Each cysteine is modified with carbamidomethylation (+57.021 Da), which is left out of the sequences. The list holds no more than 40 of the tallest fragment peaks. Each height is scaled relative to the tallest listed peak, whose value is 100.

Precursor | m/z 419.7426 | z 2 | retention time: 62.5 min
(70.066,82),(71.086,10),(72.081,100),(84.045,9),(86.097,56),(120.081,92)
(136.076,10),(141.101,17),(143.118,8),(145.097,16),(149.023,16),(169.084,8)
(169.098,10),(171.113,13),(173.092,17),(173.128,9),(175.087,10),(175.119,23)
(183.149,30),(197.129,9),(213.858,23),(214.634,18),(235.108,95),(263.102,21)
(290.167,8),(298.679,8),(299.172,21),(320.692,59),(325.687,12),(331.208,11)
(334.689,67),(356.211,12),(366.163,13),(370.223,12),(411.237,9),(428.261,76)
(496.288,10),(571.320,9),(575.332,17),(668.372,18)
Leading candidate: no confident match
Observed mass: 837.471 Da

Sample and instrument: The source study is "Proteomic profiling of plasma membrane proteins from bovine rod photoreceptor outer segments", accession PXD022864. The study covers Bos taurus and Mus musculus. Sample conditions: material: retina serial section; section number: 4. Proteins were subjected to digestion with trypsin. MS instrument: Q Exactive HF | fragmentation: HCD.